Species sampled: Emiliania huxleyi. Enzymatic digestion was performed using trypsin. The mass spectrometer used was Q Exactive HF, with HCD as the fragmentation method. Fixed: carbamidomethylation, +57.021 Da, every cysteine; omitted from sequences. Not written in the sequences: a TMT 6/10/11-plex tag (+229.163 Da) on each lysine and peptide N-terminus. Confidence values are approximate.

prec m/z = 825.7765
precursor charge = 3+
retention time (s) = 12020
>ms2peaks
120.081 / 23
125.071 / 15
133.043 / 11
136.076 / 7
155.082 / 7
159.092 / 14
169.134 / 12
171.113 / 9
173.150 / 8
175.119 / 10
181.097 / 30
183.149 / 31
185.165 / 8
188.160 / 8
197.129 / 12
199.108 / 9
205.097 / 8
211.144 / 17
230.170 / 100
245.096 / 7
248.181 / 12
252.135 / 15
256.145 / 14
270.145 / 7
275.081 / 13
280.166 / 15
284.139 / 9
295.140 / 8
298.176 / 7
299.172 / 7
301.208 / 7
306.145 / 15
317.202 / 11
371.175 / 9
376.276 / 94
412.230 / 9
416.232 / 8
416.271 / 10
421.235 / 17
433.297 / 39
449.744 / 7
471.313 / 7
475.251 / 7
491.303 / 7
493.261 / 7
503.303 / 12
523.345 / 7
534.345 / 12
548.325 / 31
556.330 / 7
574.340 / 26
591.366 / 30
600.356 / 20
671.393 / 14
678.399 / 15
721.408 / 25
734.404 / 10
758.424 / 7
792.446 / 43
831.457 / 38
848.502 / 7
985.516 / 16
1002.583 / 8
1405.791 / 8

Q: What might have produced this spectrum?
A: SVSAFAPICNPTAVPWGDK
How sure: 0.99

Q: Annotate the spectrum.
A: imm(F) at 120.081; imm(C(cam)) at 133.043; imm(W) at 159.092; whole tag at 230.170; int PTA-H2O at 252.135; int PTA at 270.145; int SAF at 306.145; b1 at 317.202; int PIC at 371.175; y1 at 376.276; y5²⁺ at 416.232; b2 at 416.271; y2 at 491.303; b3 at 503.303; y3 at 548.325; b4-H2O at 556.330; b4 at 574.340; b5 at 721.408; y4 at 734.404; b6 at 792.446; y5 at 831.457; b8 at 1002.583

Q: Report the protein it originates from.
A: S-formylglutathione hydrolase (EMIHUDRAFT_436182, R1DWG1), residues 169 to 187.